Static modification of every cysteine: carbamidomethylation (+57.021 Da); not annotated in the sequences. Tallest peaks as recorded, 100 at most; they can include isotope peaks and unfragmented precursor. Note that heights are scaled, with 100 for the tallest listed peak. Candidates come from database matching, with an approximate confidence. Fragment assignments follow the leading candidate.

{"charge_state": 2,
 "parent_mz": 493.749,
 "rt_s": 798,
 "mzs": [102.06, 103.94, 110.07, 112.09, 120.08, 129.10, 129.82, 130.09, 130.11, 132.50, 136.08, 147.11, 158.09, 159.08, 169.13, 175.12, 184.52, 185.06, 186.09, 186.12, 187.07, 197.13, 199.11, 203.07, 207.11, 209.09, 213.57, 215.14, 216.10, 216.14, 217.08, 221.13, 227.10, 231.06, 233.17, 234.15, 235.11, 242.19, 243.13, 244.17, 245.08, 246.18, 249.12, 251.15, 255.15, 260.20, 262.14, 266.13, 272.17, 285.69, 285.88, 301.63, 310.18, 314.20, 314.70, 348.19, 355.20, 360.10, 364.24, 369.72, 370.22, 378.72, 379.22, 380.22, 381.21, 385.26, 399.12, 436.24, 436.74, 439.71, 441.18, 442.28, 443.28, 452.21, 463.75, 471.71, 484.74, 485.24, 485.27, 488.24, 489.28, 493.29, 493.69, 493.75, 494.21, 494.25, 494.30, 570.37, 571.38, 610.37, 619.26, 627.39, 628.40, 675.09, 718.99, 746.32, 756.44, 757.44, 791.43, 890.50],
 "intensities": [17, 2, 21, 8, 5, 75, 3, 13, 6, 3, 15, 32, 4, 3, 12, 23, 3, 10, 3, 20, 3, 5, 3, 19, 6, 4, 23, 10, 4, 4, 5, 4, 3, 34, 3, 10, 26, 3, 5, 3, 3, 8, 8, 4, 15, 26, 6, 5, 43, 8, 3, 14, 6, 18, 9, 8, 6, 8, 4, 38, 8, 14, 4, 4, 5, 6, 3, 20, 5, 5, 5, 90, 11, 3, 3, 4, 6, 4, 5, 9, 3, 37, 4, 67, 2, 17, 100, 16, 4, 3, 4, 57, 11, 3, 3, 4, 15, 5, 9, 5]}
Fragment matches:
imm(E) 102.06
imm(R-NH3) 112.09
y1-NH3 158.09
int(EG-CO) 159.08
y1 175.12
int(GK) 186.12
int(EG) 187.07
a2 203.07
int(DE-CO) 217.08
b2 231.06
int(DE) 245.08
y2-NH3 255.15
y2 272.17
y5^2 285.69
y6^2 314.20
y6^2 isotope 314.70
b3 360.10
y7-H2O^2 369.72
y7-H2O^2 isotope 370.22
y7^2 378.72
y7^2 isotope 379.22
y3 385.26
y8^2 436.24
y8^2 isotope 436.74
y4 442.28
y4 isotope 443.28
parent-H2O^2 484.74
parent-NH3^2 485.24
parent^2 493.75
parent^2 isotope 494.25
y5 570.37
y5 isotope 571.38
y6-NH3 610.37
y6 627.39
y6 isotope 628.40
y7 756.44
y7 isotope 757.44
Suggested sequence: DDEGKGIPR
P(correct): 99%
Mods: none
Explained intensity: 50%
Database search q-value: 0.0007
Measured neutral mass: 985.483 Da
Order not shown by the fragments: none

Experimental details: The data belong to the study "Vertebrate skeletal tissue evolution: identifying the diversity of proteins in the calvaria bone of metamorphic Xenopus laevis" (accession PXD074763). The specimen is from Xenopus laevis. Recorded for this sample: material: calvaria bone (frontoparietal); time: stage NF60 (metamorphic tadpole). The protease here was trypsin. Instrument: Q Exactive HF-X (fragmentation by HCD).